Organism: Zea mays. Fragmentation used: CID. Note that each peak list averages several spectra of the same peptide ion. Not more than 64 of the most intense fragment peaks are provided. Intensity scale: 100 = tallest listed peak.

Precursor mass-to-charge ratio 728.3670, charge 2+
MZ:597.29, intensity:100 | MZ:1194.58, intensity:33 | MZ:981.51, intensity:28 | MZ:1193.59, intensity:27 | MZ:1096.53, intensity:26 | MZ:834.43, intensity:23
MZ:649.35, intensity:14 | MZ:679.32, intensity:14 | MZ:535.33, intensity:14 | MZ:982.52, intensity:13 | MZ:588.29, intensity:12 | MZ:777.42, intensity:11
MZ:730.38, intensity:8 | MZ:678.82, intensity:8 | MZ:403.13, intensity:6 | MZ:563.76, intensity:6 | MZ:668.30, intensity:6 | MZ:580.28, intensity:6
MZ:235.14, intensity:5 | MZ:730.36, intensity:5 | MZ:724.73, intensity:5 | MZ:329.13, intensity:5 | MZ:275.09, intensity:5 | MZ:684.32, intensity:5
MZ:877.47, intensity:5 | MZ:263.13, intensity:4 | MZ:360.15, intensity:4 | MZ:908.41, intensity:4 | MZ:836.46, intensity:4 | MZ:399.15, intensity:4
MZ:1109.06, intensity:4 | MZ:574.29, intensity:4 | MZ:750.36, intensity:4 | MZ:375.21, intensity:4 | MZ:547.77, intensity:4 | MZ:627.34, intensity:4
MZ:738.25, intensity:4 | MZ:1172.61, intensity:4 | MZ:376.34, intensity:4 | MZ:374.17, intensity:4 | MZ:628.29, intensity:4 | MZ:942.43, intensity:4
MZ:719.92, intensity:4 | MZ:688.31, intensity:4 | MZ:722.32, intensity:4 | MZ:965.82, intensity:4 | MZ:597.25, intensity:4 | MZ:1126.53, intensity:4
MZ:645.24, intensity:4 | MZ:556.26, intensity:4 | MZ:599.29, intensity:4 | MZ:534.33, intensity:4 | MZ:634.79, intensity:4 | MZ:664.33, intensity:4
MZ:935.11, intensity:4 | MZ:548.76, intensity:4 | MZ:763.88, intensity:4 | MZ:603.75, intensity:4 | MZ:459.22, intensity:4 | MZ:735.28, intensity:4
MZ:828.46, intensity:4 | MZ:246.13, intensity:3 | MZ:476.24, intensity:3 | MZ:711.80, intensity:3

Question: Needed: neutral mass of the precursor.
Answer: 1454.719 Da, obtained as 2 × (m/z − 1.00728).

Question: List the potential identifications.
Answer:
  VYPDFGQDLFVR (high)

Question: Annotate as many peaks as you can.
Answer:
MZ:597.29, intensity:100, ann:y10++ | MZ:1194.58, intensity:33, ann:y10 13C | MZ:981.51, intensity:28, ann:y8 | MZ:1193.59, intensity:27, ann:y10 | MZ:1096.53, intensity:26, ann:y9 | MZ:834.43, intensity:23, ann:y7
MZ:649.35, intensity:14, ann:y5 | MZ:679.32, intensity:14, ann:? | MZ:535.33, intensity:14, ann:? | MZ:982.52, intensity:13, ann:y8 13C | MZ:588.29, intensity:12, ann:y10-H2O++ | MZ:777.42, intensity:11, ann:y6
MZ:730.38, intensity:8, ann:? | MZ:678.82, intensity:8, ann:y11++ | MZ:403.13, intensity:6, ann:? | MZ:563.76, intensity:6, ann:? | MZ:668.30, intensity:6, ann:? | MZ:580.28, intensity:6, ann:?
MZ:235.14, intensity:5, ann:a2 | MZ:730.36, intensity:5, ann:? | MZ:724.73, intensity:5, ann:? | MZ:329.13, intensity:5, ann:? | MZ:275.09, intensity:5, ann:? | MZ:684.32, intensity:5, ann:?
MZ:877.47, intensity:5, ann:? | MZ:263.13, intensity:4, ann:b2 | MZ:360.15, intensity:4, ann:int(PDF) | MZ:908.41, intensity:4, ann:? | MZ:836.46, intensity:4, ann:? | MZ:399.15, intensity:4, ann:?
MZ:1109.06, intensity:4, ann:? | MZ:574.29, intensity:4, ann:? | MZ:750.36, intensity:4, ann:? | MZ:375.21, intensity:4, ann:? | MZ:547.77, intensity:4, ann:? | MZ:627.34, intensity:4, ann:?
MZ:738.25, intensity:4, ann:? | MZ:1172.61, intensity:4, ann:? | MZ:376.34, intensity:4, ann:? | MZ:374.17, intensity:4, ann:? | MZ:628.29, intensity:4, ann:? | MZ:942.43, intensity:4, ann:?
MZ:719.92, intensity:4, ann:? | MZ:688.31, intensity:4, ann:? | MZ:722.32, intensity:4, ann:? | MZ:965.82, intensity:4, ann:? | MZ:597.25, intensity:4, ann:? | MZ:1126.53, intensity:4, ann:?
MZ:645.24, intensity:4, ann:? | MZ:556.26, intensity:4, ann:? | MZ:599.29, intensity:4, ann:? | MZ:534.33, intensity:4, ann:y4 | MZ:634.79, intensity:4, ann:? | MZ:664.33, intensity:4, ann:?
MZ:935.11, intensity:4, ann:? | MZ:548.76, intensity:4, ann:y9++ | MZ:763.88, intensity:4, ann:? | MZ:603.75, intensity:4, ann:? | MZ:459.22, intensity:4, ann:? | MZ:735.28, intensity:4, ann:?
MZ:828.46, intensity:4, ann:? | MZ:246.13, intensity:3, ann:? | MZ:476.24, intensity:3, ann:? | MZ:711.80, intensity:3, ann:?

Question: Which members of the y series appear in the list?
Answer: y4, y5, y6, y7, y8, y9, y10 and y11.

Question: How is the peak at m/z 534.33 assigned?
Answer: The peak at m/z 534.33 is y4: the last 4 residues (LFVR), charge 1+.